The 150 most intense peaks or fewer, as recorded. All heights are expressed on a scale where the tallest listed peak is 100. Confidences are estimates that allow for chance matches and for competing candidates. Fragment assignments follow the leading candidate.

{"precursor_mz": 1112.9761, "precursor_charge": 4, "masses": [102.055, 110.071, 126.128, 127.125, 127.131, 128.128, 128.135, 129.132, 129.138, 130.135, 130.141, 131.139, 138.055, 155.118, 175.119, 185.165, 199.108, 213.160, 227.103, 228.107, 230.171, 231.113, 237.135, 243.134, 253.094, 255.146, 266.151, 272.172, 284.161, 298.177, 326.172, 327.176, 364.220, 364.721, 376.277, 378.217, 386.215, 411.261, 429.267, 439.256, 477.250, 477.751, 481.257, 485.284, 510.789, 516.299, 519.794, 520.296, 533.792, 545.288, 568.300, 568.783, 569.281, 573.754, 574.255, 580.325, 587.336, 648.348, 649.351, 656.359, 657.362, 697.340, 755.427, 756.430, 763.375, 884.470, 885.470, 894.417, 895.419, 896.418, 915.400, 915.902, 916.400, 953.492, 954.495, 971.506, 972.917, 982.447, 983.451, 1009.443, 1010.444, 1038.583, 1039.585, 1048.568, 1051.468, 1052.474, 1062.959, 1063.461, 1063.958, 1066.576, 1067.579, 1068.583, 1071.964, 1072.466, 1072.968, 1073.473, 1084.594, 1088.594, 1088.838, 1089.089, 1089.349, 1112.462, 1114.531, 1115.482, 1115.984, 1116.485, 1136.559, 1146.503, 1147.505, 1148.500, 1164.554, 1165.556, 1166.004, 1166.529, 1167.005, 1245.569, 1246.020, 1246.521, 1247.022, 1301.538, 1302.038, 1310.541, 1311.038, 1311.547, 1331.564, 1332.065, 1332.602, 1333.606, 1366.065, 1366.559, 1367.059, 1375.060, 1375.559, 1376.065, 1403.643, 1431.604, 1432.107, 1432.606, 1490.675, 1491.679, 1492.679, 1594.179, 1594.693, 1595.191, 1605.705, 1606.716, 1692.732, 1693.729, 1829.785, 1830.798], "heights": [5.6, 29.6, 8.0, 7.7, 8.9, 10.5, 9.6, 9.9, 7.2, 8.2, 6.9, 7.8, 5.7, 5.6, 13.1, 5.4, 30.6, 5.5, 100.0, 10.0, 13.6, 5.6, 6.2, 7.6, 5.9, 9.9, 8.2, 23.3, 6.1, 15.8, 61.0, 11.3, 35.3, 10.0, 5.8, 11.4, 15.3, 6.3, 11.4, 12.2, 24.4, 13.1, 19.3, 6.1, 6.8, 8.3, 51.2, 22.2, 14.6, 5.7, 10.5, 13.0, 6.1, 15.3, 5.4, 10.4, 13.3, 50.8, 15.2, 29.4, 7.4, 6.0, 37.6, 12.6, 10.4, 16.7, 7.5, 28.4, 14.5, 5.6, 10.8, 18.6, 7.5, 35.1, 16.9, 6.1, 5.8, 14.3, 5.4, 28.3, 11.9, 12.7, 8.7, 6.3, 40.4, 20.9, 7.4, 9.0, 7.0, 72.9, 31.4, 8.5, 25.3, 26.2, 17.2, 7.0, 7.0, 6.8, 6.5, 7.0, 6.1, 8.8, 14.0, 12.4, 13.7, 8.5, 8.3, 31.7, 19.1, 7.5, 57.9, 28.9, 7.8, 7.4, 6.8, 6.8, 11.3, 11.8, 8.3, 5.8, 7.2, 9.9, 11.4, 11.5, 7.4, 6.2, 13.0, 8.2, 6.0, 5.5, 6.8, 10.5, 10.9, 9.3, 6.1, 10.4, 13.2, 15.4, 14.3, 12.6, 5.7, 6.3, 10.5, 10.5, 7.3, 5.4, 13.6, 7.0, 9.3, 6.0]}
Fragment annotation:
175.119  y1
272.172  y2
386.215  y3
485.284  y4
648.348  y5
763.375  y6
894.417  y7
1009.443  y8
1146.503  y9
573.754  y9^2
1245.569  y10
1332.602  y11
1403.643  y12
1490.675  y13
1605.705  y14
1692.732  y15
1829.785  y16
915.400  y16^2
972.917  y17^2
1071.964  y19^2
1115.482  y20^2
1166.004  y21^2
1246.020  y22^2
1310.541  y23^2
1375.060  y24^2
1431.604  y25^2
1594.179  y28^2
429.267  b2
516.299  b3
587.336  b4
982.447  b7
255.146  y2-NH3
1062.959  y19-H2O^2
1301.538  y23-H2O^2
1366.065  y24-H2O^2
411.261  b2-H2O
656.359  b5-H3PO4
755.427  b6-H3PO4
884.470  b7-H3PO4
1051.468  b8-H3PO4
1164.554  b9-H3PO4
185.165  int. VL-CO
199.108  int. PT
213.160  int. VL
227.103  int. PE
237.135  int. VH
243.134  int. LE
253.094  int. DH
326.172  int. PEV
439.256  int. IPEV
568.300  int. PEVLE
697.340  int. PEVLEE
102.055  imm E
110.071  imm H
230.171  tag ion
126.128  tag reporter
127.125  tag reporter
127.131  tag reporter
128.128  tag reporter
128.135  tag reporter
129.132  tag reporter
129.138  tag reporter
130.135  tag reporter
130.141  tag reporter
131.139  tag reporter
228.107  int. PE+i
327.176  int. PEV+i
574.255  y9^2+i
649.351  y5+i
657.362  b5-H3PO4+i
756.430  b6-H3PO4+i
885.470  b7-H3PO4+i
895.419  y7+i
896.418  y7+2i
915.902  y16^2+i
916.400  y16^2+2i
983.451  b7+i
1010.444  y8+i
1052.474  b8-H3PO4+i
1063.461  y19-H2O^2+i
1063.958  y19-H2O^2+2i
1072.466  y19^2+i
1072.968  y19^2+2i
1073.473  y19^2+3i
1115.984  y20^2+i
1116.485  y20^2+2i
1147.505  y9+i
1148.500  y9+2i
1165.556  b9-H3PO4+i
1246.521  y22^2+i
1247.022  y22^2+2i
1302.038  y23-H2O^2+i
1311.038  y23^2+i
1311.547  y23^2+2i
1333.606  y11+i
1366.559  y24-H2O^2+i
1367.059  y24-H2O^2+2i
1375.559  y24^2+i
1376.065  y24^2+2i
1432.107  y25^2+i
1432.606  y25^2+2i
1491.679  y13+i
1492.679  y13+2i
1594.693  y28^2+i
1595.191  y28^2+2i
1606.716  y14+i
1693.729  y15+i
1830.798  y16+i
Match: [+229.1629]-AQSAS[+79.9663]VES[+79.9663]IPEVLEEC[+57.0215]TSPTDHSDSASVHDMDYVNPR (prob. 0.98)
PTMs: a TMT 6/10/11-plex tag on the N-terminus, phosphorylation on S5, phosphorylation on S8 and carbamidomethylation on C16 | Chemical formula: C175[13C]4H281N48[15N]O75P2S2 | Error: +1.1 ppm | Explained intensity: 72% | Protein: Golgi brefeldin A resistant guanine nucleotide exchange factor 1 (Gbf1, F1M8X9) | Protein positions: 346-382 | Protein's organism: Rattus norvegicus

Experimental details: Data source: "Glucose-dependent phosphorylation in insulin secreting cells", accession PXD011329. The biological material was derived from Rattus norvegicus. Conditions of this sample: strain: INS-1E; material: cell lysate; medium: Krebs-Ringer bicarbonate HEPES buffer; extract: TiO2 phosphopeptide-enriched; multiplexed conditions: high glucose 16.7 mM and low glucose 2.5 mM at 5, 30 and 60 min. Digestion enzyme: trypsin. Data acquired on LTQ Orbitrap Elite.